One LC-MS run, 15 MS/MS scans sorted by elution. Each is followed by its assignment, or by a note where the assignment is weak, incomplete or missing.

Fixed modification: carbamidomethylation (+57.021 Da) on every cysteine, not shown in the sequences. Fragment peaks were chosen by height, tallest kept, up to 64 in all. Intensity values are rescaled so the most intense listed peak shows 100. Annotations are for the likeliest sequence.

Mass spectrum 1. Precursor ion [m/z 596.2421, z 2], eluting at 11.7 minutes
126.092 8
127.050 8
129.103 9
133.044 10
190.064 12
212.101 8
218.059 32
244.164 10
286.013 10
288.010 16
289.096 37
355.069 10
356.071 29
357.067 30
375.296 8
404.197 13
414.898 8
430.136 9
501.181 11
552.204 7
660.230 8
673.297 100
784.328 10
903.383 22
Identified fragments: y2+ at 244.164, y3+ at 404.197, y6+ at 673.297, y8+ at 903.383, b2+ at 218.059, b3+ at 289.096, y1-H2O+ at 129.103, y7-H2O+ at 784.328, b5-H2O+ at 501.181, a1+ at 133.044, a2+ at 190.064, int PGDC at 430.136
Assignment: CGATEPGDCPK [99%]
Mods: only the fixed ones
Molecular formula: C46H74N14O19S2
Precursor mass error: +0.0 ppm
Species: Homo sapiens
Order taken from the database: C1-G2, T4-E5, P6-D8, P10-K11

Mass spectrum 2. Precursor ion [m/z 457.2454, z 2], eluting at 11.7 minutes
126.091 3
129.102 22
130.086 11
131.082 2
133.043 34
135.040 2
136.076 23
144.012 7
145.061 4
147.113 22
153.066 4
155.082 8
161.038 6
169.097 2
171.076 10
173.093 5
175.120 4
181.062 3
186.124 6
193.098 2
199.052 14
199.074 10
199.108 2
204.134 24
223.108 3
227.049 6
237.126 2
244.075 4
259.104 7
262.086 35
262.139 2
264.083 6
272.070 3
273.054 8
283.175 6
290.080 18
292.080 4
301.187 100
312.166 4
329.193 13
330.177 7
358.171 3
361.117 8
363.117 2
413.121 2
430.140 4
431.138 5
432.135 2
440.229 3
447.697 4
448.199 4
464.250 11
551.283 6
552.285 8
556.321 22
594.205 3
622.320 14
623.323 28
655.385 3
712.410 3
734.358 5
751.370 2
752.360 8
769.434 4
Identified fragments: y1+ at 175.120, y3+ at 329.193, y5+ at 556.321, y6+ at 655.385, y7+ at 712.410, y8+ at 769.434, b2+ at 145.061, b4+ at 259.104, b5+ at 358.171, y3-NH3+ at 312.166, y4-NH3+ at 440.229, a5+ at 330.177
Assignment: SGGGVVQPGR [90%]
Mods: none
Molecular formula: C37H64N14O13
Precursor mass error: -1.6 ppm
Order taken from the database: S1-G2, V6-Q7, P8-G9

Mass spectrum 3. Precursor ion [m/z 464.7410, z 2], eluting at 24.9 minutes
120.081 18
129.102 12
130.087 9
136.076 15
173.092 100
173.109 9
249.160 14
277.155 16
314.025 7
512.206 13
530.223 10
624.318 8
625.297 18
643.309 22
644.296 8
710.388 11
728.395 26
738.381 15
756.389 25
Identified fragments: y2+ at 173.092, b4+ at 530.223, b5+ at 643.309, b6+ at 756.389, b4-H2O+ at 512.206, b5-H2O+ at 625.297, b6-H2O+ at 738.381, a6+ at 728.395
Assignment: EEDRIIPG [80%]

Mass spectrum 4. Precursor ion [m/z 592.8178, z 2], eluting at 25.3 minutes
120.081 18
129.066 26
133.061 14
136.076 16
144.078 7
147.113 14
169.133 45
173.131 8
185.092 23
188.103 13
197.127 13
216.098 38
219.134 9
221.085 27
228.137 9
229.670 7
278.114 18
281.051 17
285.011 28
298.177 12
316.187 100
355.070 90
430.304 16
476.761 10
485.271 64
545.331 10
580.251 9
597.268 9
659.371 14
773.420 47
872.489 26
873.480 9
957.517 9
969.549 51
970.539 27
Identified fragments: y1+ at 147.113, y4+ at 430.304, y5+ at 545.331, y6+ at 659.371, y7+ at 773.420, y8+ at 872.489, y9+ at 969.549, y9++ at 485.271, b2+ at 216.098, y9-NH3++ at 476.761, a2+ at 188.103, int PVNNDG at 597.268
Assignment: TNPVNNDGILK [99%]
Mods: none
Molecular formula: C50H85N15O18
Precursor mass error: +1.1 ppm
Species: Homo sapiens
Order taken from the database: T1-N2, G8-L10

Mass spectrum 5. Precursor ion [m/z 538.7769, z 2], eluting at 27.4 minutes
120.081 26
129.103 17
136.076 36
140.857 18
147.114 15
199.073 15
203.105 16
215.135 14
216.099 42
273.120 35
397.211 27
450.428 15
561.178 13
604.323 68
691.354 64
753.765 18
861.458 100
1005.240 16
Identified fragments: y5+ at 604.323, y6+ at 691.354, y8+ at 861.458, b2+ at 216.099, b3+ at 273.120, b2-NH3+ at 199.073, imm. F at 120.081
Assignment: SQGLSPFGQR [90%]
Mods: none
Molecular formula: C46H73N15O15
Precursor mass error: -1.7 ppm
Species: Homo sapiens
Order taken from the database: S1-Q2, P6-R10

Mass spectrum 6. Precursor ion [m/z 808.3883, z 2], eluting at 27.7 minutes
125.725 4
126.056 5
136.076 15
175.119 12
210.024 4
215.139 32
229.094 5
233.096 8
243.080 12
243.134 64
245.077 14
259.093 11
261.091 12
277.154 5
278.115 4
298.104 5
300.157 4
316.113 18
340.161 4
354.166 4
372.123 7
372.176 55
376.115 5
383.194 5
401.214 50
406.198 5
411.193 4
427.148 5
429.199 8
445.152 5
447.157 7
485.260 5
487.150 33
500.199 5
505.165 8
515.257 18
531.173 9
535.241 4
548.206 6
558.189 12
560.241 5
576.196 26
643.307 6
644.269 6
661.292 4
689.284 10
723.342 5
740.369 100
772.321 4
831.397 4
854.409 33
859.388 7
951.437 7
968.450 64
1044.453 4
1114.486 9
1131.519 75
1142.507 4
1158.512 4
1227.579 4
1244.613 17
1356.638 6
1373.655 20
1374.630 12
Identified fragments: y1+ at 175.119, y3+ at 401.214, y4+ at 515.257, y6+ at 740.369, y7+ at 854.409, y8+ at 968.450, y9+ at 1131.519, y10+ at 1244.613, y11+ at 1373.655, b2+ at 243.134, b3+ at 372.176, b4+ at 485.260, y6-NH3+ at 723.342, y9-NH3+ at 1114.486, y10-NH3+ at 1227.579, b3-H2O+ at 354.166, b7-NH3+ at 859.388, a2+ at 215.139, int NN at 229.094, int EE at 259.093, int LY at 277.154, int YN at 278.115, int NPQ at 340.161, int ELY at 406.198, int EELY at 535.241, imm. Y at 136.076
Assignment: IEELYNNPQNPER [99%]
Mods: none
Molecular formula: C69H106N20O25
Precursor mass error: -1.1 ppm
Species: Homo sapiens
Order taken from the database: I1-E2, P8-Q9, P11-E12

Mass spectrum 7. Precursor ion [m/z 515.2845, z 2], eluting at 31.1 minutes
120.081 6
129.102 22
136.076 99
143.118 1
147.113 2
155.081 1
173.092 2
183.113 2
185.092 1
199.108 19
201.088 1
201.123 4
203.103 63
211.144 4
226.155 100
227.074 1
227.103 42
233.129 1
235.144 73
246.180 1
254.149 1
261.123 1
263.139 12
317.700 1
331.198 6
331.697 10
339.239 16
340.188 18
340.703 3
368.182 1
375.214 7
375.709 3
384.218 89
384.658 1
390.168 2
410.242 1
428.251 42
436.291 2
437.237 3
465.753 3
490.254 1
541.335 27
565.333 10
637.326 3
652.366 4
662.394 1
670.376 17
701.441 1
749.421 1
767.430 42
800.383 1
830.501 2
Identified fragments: y2+ at 203.103, y3+ at 331.198, y4+ at 428.251, y5+ at 541.335, y6+ at 670.376, y7+ at 767.430, y7++ at 384.218, y8++ at 465.753, b2+ at 263.139, y2-H2O+ at 185.092, y4-H2O+ at 410.242, y6-H2O+ at 652.366, y7-H2O+ at 749.421, y7-H2O++ at 375.214, y7-NH3++ at 375.709, a2+ at 235.144, int PE-CO at 199.108, int LP at 211.144, int PK at 226.155, int PE at 227.103, int YP-CO at 233.129, int YP at 261.123, int LPK at 339.239, int PEL at 340.188, int YPE at 390.168, int LPKP at 436.291, int PELP at 437.237, int PELPK at 565.333, imm. Y at 136.076
Assignment: VYPELPKPS [99%]
Mods: none
Molecular formula: C49H76N10O14
Precursor mass error: +0.2 ppm
Order taken from the database: P8-S9

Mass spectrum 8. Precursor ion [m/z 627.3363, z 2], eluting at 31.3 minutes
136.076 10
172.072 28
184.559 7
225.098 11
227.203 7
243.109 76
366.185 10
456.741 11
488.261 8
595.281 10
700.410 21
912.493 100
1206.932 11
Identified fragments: y4+ at 488.261, y6+ at 700.410, y8+ at 912.493, b2+ at 172.072, b3+ at 243.109, b3-H2O+ at 225.098
Assignment: NGAVPDVLQQGR [85%]
Mods: none
Molecular formula: C52H88N18O18
Precursor mass error: +4.5 ppm
Species: Homo sapiens
Order taken from the database: N1-G2, P5-D6, V7-L8, Q9-R12

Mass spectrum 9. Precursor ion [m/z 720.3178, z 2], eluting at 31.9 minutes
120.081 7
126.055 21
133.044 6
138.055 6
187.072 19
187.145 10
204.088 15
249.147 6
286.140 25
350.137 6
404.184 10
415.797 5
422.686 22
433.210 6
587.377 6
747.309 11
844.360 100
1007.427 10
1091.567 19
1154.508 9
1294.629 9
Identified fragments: y6+ at 747.309, y7+ at 844.360, y7++ at 422.686, y8+ at 1007.427, y9+ at 1154.508, b2+ at 187.072, b3+ at 286.140, b4+ at 433.210, imm. F at 120.081, imm. C(cam) at 133.044
Assignment: GEVFYPGPECER [90%]
Mods: only the fixed ones
Molecular formula: C63H90N16O21S
Precursor mass error: +1.6 ppm
Species: Homo sapiens
Order taken from the database: G1-E2, G7-R12

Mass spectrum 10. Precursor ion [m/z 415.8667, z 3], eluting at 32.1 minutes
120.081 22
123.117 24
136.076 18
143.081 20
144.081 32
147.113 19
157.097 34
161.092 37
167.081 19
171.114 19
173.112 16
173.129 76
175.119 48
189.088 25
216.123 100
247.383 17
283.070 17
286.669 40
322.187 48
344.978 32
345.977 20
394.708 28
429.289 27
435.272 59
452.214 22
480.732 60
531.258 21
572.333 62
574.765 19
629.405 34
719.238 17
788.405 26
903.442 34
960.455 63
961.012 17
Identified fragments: y1+ at 175.119, y2+ at 322.187, y3+ at 435.272, y4+ at 572.333, y4++ at 286.669, y6+ at 788.405, y6++ at 394.708, y7+ at 903.442, y7++ at 452.214, y8+ at 960.455, y8++ at 480.732, y9++ at 531.258, y10++ at 574.765, b2-H2O+ at 167.081, a2+ at 157.097, int ST-CO at 161.092, int ST at 189.088, imm. F at 120.081
Assignment: PSTGDSEHLFR [99%]
Mods: none
Molecular formula: C53H80N16O19
Precursor mass error: -0.2 ppm
Species: Homo sapiens
Order taken from the database: S6-E7

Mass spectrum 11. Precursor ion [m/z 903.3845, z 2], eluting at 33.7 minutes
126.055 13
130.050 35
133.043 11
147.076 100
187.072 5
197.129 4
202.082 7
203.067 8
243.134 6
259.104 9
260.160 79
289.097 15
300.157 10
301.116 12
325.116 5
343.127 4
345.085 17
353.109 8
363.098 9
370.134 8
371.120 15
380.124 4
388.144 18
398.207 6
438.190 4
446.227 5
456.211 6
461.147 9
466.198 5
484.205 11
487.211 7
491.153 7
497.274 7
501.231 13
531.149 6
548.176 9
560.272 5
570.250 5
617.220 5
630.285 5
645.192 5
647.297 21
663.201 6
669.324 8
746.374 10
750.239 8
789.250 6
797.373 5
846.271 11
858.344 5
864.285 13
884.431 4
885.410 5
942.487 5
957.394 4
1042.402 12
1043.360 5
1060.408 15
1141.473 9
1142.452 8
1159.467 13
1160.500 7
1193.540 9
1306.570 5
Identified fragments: y1+ at 147.076, y2+ at 260.160, y4+ at 446.227, y5+ at 560.272, y6+ at 647.297, y7+ at 746.374, y9+ at 942.487, b2+ at 203.067, b3+ at 363.098, b4+ at 491.153, b5+ at 548.176, b6+ at 663.201, b7+ at 750.239, b9+ at 864.285, b11+ at 1060.408, b12+ at 1159.467, y1-NH3+ at 130.050, y2-NH3+ at 243.134, y6-NH3+ at 630.285, b3-H2O+ at 345.085, b5-NH3+ at 531.149, b6-H2O+ at 645.192, b8-H2O+ at 789.250, b9-H2O+ at 846.271, b11-H2O+ at 1042.402, b11-NH3+ at 1043.360, b12-H2O+ at 1141.473, b12-NH3+ at 1142.452, int GE at 187.072, int PV at 197.129, int SN at 202.082, int SNG at 259.104, int CQ at 289.097, int GEL at 300.157, int QGD at 301.116, int QGDS at 388.144, int CQGD at 461.147, int PVVSN at 497.274, imm. C(cam) at 133.043
Assignment: DSCQGDSGGPVVSNGELQ [99%]
Mods: only the fixed ones
Molecular formula: C70H112N22O32S
Precursor mass error: +0.6 ppm
Species: Homo sapiens
Order taken from the database: D1-S2, P10-V11, G15-E16

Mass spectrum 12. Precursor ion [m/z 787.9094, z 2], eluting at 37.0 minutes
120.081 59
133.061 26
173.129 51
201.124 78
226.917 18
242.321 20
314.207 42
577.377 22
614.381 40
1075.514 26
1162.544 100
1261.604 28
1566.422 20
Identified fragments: y6+ at 614.381, y10+ at 1075.514, y11+ at 1162.544, y12+ at 1261.604, b2+ at 201.124, b3+ at 314.207, a2+ at 173.129
Assignment: TVLVSDCGEPVLGTK [90%]
Mods: only the fixed ones
Molecular formula: C67H115N17O24S
Precursor mass error: +1.3 ppm
Species: Homo sapiens
Order taken from the database: T1-V2, D6-E9, P10-K15

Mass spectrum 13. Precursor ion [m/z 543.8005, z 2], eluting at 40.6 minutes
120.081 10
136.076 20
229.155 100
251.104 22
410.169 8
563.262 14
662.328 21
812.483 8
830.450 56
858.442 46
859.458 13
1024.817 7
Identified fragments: y2+ at 229.155, b4+ at 563.262, b5+ at 662.328, b7+ at 858.442, a7+ at 830.450, imm. Y at 136.076
Assignment: NRYEVPVPL [85%]
Mods: none
Molecular formula: C50H79N13O14
Precursor mass error: -0.5 ppm
Species: Homo sapiens
Order taken from the database: N1-E4, P6-V7, P8-L9

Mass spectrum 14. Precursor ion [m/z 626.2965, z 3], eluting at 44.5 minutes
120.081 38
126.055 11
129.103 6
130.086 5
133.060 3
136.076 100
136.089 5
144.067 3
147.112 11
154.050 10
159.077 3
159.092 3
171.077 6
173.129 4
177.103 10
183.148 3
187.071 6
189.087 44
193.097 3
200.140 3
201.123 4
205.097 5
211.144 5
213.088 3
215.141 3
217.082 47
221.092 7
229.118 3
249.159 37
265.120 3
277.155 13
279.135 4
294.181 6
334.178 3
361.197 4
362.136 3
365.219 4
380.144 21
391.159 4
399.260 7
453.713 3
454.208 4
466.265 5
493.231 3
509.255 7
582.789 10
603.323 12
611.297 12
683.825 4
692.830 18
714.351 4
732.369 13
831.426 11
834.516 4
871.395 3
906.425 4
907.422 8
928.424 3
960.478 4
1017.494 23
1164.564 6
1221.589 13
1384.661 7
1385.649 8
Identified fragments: y1+ at 147.112, y2+ at 294.181, y3+ at 365.219, y4+ at 466.265, y5+ at 603.323, y6+ at 732.369, y7+ at 831.426, y8+ at 960.478, y9+ at 1017.494, y9++ at 509.255, y10+ at 1164.564, y10++ at 582.789, y11+ at 1221.589, y11++ at 611.297, y12+ at 1384.661, y12++ at 692.830, b2+ at 217.082, b3+ at 380.144, b4+ at 493.231, y1-H2O+ at 129.103, y1-NH3+ at 130.086, y2-NH3+ at 277.155, y6-H2O+ at 714.351, y12-H2O++ at 683.825, b3-H2O+ at 362.136, a2+ at 189.087, int GE-CO at 159.077, int GF-CO at 177.103, int GE at 187.071, int YG-CO at 193.097, int EV-CO at 201.123, int GF at 205.097, int YG at 221.092, int EV at 229.118, int IYG at 334.178, int GFGE at 391.159, imm. F at 120.081, imm. Y at 136.076
Assignment: SEYIYGFGEVEHTAFK [99%]
Mods: none
Molecular formula: C88H121N19O27
Precursor mass error: -0.1 ppm
Species: Homo sapiens
Order taken from the database: S1-E2

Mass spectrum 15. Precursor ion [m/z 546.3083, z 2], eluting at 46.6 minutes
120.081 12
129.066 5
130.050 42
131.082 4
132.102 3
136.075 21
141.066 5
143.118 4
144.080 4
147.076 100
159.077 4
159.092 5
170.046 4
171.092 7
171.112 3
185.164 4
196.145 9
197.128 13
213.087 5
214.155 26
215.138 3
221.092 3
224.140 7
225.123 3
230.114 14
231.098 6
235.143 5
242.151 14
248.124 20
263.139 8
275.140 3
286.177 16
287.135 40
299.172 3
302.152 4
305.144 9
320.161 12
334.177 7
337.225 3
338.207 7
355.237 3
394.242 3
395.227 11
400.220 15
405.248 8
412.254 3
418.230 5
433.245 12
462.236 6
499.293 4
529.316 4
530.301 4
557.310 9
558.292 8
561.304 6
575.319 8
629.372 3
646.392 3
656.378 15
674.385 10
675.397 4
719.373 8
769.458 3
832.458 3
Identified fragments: y1+ at 147.076, y2+ at 248.124, y3+ at 305.144, y4+ at 418.230, b2+ at 242.151, b3+ at 355.237, b4+ at 412.254, b5+ at 575.319, b6+ at 674.385, y1-H2O+ at 129.066, y1-NH3+ at 130.050, y2-H2O+ at 230.114, y2-NH3+ at 231.098, y3-H2O+ at 287.135, y4-H2O+ at 400.220, y5-H2O+ at 499.293, y7-H2O+ at 719.373, y8-H2O+ at 832.458, b2-H2O+ at 224.140, b2-NH3+ at 225.123, b3-H2O+ at 337.225, b3-NH3+ at 338.207, b4-H2O+ at 394.242, b4-NH3+ at 395.227, b5-H2O+ at 557.310, b5-NH3+ at 558.292, b6-H2O+ at 656.378, b7-H2O+ at 769.458, a2+ at 214.155, a6+ at 646.392, int GT-CO at 131.082, int GT-H2O at 141.066, int IG-CO at 143.118, int GT at 159.077, int IG at 171.112, int GY at 221.092, int YV-CO at 235.143, int YV at 263.139, int GYV at 320.161, int IGY at 334.177, int IGYV at 433.245, imm. Y at 136.075
Assignment: QIIGYVIGTQ [99%]
Mods: none
Molecular formula: C50H82N12O15
Precursor mass error: -0.2 ppm
Species: Homo sapiens
Order taken from the database: Q1-I2

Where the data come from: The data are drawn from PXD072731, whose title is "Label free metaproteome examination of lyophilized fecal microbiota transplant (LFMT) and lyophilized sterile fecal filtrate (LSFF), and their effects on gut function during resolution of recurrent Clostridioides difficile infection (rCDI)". Sample from Homo sapiens. Protease: trypsin. Mass spectrometer Orbitrap Exploris 480, fragmentation HCD.